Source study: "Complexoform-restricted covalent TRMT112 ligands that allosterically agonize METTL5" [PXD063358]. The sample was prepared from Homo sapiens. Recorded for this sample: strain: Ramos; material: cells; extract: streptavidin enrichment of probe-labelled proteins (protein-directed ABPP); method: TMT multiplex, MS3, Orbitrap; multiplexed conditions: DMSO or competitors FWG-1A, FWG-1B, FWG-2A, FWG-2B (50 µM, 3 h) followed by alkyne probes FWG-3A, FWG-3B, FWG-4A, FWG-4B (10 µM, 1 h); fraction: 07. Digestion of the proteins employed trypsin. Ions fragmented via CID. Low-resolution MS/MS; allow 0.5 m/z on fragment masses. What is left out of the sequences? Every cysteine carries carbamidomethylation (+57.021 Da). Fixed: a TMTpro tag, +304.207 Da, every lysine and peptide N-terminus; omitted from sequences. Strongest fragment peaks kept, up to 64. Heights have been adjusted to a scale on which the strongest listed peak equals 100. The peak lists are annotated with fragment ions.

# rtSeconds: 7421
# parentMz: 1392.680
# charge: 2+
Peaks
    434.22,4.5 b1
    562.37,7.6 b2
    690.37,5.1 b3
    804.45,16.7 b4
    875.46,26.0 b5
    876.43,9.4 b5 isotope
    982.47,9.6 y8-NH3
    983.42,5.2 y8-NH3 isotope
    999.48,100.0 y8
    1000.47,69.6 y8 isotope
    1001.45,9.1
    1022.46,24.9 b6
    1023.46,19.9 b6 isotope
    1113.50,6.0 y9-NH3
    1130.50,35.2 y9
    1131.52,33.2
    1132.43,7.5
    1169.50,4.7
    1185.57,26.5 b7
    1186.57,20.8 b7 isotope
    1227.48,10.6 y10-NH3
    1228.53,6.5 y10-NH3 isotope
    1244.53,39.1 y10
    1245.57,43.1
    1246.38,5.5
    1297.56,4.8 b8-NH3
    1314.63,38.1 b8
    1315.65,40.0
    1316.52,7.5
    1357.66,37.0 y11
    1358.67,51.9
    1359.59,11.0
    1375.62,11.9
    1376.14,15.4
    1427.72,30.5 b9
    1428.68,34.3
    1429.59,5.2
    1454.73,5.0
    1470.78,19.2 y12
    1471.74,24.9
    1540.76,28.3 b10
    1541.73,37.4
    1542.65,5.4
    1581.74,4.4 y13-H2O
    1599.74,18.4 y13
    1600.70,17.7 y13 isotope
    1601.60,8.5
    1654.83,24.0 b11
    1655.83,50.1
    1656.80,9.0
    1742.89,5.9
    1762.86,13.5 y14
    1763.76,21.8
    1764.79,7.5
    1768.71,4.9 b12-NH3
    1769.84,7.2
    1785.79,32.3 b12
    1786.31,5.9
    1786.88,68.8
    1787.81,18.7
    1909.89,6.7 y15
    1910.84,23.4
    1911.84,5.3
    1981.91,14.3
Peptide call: EQQNAFYEILNMPNLNEEQR (99%)
Theoretical neutral mass: 2783.3509 Da | Explained intensity: 55% | Bond coverage: 12 of 19 | Protein's organism: Staphylococcus aureus | Observed mass: 2783.345 Da